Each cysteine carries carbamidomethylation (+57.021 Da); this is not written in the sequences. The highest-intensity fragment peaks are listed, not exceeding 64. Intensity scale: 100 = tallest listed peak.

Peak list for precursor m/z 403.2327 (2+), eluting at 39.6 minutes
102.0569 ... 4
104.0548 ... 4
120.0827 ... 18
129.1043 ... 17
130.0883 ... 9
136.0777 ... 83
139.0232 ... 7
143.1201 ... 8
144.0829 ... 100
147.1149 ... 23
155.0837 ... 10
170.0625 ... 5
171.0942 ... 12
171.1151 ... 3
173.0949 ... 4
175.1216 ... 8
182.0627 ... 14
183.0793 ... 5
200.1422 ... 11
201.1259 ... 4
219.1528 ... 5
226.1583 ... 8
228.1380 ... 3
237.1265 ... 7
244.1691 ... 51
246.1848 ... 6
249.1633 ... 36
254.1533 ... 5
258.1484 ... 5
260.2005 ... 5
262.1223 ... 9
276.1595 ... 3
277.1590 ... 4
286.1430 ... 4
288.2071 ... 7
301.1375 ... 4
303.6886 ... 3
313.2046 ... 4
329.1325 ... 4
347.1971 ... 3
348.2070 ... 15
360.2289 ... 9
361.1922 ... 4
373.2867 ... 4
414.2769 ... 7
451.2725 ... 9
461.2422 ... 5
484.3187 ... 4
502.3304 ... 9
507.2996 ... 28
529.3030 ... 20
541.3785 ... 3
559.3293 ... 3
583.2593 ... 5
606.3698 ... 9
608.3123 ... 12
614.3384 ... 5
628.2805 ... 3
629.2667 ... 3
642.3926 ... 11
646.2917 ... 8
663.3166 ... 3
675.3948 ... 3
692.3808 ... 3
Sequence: YLDGLPK
How sure: confident, 99%
Could also be: n/a
PTMs: none; Measured neutral mass: 804.451 Da; Stretches of unproven order: G4-L5
Ions assigned: 129.1043 y1-H2O, 130.0883 y1-NH3, 136.0777 immonium Y, 147.1149 y1, 226.1583 y2-H2O, 244.1691 y2, 249.1633 a2, 277.1590 b2, 286.1430 internal LDG, 414.2769 y4, 529.3030 y5, 642.3926 y6

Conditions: Sample conditions: material: bacterial cells; medium: meat simulation medium; time: exponential growth phase. Proteins were proteolysed with trypsin. Instrument: Q Exactive HF-X (fragmentation by HCD).